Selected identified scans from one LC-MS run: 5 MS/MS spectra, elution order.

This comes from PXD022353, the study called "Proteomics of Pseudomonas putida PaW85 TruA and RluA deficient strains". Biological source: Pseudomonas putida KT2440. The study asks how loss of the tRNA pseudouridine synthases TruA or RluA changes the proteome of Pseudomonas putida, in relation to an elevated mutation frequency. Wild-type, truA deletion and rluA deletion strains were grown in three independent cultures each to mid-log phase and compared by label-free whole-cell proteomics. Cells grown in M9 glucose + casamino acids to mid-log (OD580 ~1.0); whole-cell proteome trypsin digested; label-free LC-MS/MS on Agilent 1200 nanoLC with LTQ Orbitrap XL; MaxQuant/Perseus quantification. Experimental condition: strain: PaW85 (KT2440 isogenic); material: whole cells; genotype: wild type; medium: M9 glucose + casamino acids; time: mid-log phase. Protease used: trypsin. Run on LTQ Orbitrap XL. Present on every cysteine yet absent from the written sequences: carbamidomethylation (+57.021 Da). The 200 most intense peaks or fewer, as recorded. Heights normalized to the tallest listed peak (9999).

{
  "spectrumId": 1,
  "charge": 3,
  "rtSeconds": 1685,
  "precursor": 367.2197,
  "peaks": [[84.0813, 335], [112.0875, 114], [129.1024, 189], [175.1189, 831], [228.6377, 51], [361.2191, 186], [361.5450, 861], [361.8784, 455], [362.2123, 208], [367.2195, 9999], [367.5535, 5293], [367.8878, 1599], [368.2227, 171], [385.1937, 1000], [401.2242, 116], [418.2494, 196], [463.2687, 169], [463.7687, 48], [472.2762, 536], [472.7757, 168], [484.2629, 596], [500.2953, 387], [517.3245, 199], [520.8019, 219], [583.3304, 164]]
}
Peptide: RNNVVVSRR [high, 99%]
Assigned peaks: {"112.0875": "imm(R-NH3)", "175.1189": "y1", "361.2191": "precursor-H2O+++", "361.5450": "precursor-NH3+++", "361.8784": "precursor-NH3+++ 13C", "362.2123": "precursor-NH3+++ 13C2", "367.2195": "precursor+++", "367.5535": "precursor+++ 13C", "367.8878": "precursor+++ 13C2", "368.2227": "precursor+++ 13C3", "385.1937": "b3", "401.2242": "y3-NH3", "418.2494": "y3", "463.2687": "b8++", "463.7687": "b8++ 13C", "472.2762": "y8++", "472.7757": "y8++ 13C", "484.2629": "b4", "500.2953": "y4-NH3", "517.3245": "y4", "583.3304": "b5"}

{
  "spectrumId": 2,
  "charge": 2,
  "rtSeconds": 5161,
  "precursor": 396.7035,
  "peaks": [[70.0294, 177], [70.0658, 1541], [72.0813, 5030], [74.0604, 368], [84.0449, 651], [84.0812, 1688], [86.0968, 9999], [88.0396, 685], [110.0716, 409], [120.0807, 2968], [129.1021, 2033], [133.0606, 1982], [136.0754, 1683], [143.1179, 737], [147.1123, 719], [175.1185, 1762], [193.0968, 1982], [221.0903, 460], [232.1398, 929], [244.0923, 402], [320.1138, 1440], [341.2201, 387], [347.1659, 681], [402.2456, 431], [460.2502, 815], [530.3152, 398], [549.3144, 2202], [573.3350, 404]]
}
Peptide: NEFLGGR [fairly high, 95%]
Assigned peaks: {"84.0449": "imm(E-H2O)", "86.0968": "imm(L/I)", "120.0807": "imm(F)", "175.1185": "y1", "232.1398": "y2", "244.0923": "b2", "402.2456": "y4", "549.3144": "y5"}

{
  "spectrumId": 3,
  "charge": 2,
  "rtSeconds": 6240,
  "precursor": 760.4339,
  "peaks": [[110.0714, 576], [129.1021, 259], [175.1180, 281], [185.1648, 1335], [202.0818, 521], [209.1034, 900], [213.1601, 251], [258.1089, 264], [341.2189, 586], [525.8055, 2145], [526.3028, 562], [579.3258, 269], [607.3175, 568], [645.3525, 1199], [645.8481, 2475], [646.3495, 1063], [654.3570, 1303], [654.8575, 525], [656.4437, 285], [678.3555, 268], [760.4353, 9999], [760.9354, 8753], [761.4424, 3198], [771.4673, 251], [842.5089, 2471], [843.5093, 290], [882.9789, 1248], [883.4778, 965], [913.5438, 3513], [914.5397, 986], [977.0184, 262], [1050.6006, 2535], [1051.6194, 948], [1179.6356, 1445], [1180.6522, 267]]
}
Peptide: LVQEHAADVVVLAR [high, 99%]
Assigned peaks: {"110.0714": "imm(H)", "175.1180": "y1", "185.1648": "a2", "209.1034": "internal HA", "213.1601": "b2", "258.1089": "internal QE", "341.2189": "b3", "525.8055": "y10++", "526.3028": "y10++ 13C", "579.3258": "a5", "607.3175": "b5", "645.3525": "y12-H2O++", "645.8481": "y12-NH3++", "646.3495": "y12-NH3++ 13C", "654.3570": "y12++", "654.8575": "y12++ 13C", "656.4437": "y6", "678.3555": "b6", "760.4353": "precursor++", "760.9354": "precursor++ 13C", "761.4424": "precursor++ 13C2", "771.4673": "y7", "842.5089": "y8", "843.5093": "y8 13C", "913.5438": "y9", "914.5397": "y9 13C", "1050.6006": "y10", "1179.6356": "y11"}

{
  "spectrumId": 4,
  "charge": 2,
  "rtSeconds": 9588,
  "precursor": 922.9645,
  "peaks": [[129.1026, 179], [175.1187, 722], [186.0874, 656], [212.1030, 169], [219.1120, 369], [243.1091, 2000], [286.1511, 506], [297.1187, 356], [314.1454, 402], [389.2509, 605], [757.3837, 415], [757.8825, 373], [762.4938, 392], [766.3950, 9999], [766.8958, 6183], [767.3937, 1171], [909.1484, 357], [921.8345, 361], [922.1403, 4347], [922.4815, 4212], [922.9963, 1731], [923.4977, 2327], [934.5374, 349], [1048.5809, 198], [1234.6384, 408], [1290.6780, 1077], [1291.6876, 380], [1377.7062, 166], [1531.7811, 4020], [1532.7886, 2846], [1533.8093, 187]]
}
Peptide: GQGAPGSGGGANGDLFLTIR [high, 99%]
Assigned peaks: {"175.1187": "y1", "186.0874": "b2", "243.1091": "b3", "286.1511": "a4", "297.1187": "b4-NH3", "314.1454": "b4", "389.2509": "y3", "757.3837": "y16-H2O++", "757.8825": "y16-H2O++ 13C", "762.4938": "y6", "766.3950": "y16++", "766.8958": "y16++ 13C", "767.3937": "y16++ 13C2", "934.5374": "y8", "1048.5809": "y9", "1290.6780": "y13", "1291.6876": "y13 13C", "1377.7062": "y14", "1531.7811": "y16", "1532.7886": "y16 13C"}

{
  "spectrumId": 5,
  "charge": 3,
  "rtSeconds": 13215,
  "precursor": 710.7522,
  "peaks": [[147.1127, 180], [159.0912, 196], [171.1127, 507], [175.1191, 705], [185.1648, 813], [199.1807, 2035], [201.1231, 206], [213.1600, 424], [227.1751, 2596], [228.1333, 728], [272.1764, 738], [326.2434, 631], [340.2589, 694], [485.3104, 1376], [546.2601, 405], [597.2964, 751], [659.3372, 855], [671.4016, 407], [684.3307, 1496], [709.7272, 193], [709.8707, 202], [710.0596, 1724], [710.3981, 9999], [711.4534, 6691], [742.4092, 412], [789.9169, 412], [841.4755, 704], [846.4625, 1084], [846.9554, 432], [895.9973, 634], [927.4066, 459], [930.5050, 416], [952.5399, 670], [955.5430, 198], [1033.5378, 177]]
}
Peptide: LLIVLLADGHMLVEGAPGLAK [fairly high, 90%]
Assigned peaks: {"147.1127": "y1", "171.1127": "internal GL", "185.1648": "internal IV-CO", "199.1807": "a2", "201.1231": "y2-NH3", "213.1600": "internal IV", "227.1751": "b2", "326.2434": "internal LIV", "340.2589": "b3", "485.3104": "y5", "742.4092": "y8", "789.9169": "y16++", "841.4755": "y9", "846.4625": "y17++", "895.9973": "y18++", "952.5399": "y19++"}